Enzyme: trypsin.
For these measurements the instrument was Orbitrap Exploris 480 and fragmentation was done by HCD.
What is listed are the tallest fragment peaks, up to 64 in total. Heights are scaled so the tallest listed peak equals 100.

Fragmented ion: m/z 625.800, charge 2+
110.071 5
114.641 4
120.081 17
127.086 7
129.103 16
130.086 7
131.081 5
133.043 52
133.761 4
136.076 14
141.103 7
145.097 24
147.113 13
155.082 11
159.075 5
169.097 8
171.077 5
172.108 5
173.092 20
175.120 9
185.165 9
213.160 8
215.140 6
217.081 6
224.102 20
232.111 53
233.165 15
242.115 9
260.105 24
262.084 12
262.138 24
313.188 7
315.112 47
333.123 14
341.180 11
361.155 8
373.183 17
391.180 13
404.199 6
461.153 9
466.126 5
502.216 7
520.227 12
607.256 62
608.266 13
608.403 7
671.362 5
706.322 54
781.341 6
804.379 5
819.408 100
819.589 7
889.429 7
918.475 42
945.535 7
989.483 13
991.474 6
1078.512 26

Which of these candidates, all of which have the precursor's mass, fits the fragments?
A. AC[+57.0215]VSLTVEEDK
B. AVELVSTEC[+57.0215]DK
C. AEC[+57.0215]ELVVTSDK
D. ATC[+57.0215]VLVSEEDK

The answer is D, ATC[+57.0215]VLVSEEDK. b and y ions matched to peaks: 4 for A, 2 for B, 2 for C and 11 for D.

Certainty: almost certain, 99%
Peak labels: y(1) = 147.113 | y(2) = 262.138 | y(3) = 391.180 | y(4) = 520.227 | y(5) = 607.256 | y(6) = 706.322 | y(7) = 819.408 | y(8) = 918.475 | y(9) = 1078.512 | b(2) = 173.092 | b(3) = 333.123 | y(1)-H2O = 129.103 | y(1)-NH3 = 130.086 | y(4)-H2O = 502.216 | b(2)-H2O = 155.082 | b(3)-H2O = 315.112 | a(2) = 145.097 | int(VL-CO) = 185.165 | int(VL) = 213.160 | int(SE) = 217.081 | int(C[+57.0215]V-CO) = 232.111 | int(C[+57.0215]V) = 260.105 | int(TC[+57.0215]) = 262.084 | int(TC[+57.0215]V) = 361.155 | int(SEED) = 461.153 | immonium C(cam) = 133.043